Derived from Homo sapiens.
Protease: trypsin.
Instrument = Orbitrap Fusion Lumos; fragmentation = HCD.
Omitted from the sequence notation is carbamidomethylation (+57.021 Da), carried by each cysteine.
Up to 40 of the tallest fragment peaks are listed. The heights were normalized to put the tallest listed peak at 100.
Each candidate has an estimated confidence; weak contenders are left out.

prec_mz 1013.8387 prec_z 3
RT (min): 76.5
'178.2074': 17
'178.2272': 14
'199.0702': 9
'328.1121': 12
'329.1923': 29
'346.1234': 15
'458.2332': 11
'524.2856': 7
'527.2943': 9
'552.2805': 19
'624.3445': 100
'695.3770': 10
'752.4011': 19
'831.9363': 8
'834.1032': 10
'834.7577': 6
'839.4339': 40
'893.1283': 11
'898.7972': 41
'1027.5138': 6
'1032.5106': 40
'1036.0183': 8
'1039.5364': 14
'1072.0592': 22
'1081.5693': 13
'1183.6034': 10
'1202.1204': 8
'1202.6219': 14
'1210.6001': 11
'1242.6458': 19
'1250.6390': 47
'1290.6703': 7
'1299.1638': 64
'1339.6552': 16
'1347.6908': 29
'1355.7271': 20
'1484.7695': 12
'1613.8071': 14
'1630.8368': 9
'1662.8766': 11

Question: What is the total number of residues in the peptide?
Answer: Length: 29 residues.

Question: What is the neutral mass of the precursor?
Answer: With 1.00728 as the proton mass, (m/z − 1.00728) × 3 = 3038.494 Da.

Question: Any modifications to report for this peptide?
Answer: Affirmative: acetylation on the N-terminus and a diglycine remnant of ubiquitin on K20.

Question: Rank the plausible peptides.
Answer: [Acetyl]-SSEPPPPYPGGPTAPLLEEK[GG]SGAPPTPGR
Confidence: firm, 99%

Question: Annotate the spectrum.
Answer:
y3: 329.1923
y5: 527.2943
y6: 624.3445
y7: 695.3770
y8: 752.4011
y9: 839.4339
y10: 1081.5693
y12: 1339.6552
y15: 1662.8766
y15++: 831.9363
y21++: 1072.0592
y23++: 1202.1204
y24++: 1250.6390
y25++: 1299.1638
y26++: 1347.6908
y26+++: 898.7972
b3: 346.1234
b2-H2O: 199.0702
b3-H2O: 328.1121
int. K[GG]SGA: 458.2332
int. PPPPY: 552.2805
y23++ iso1: 1202.6219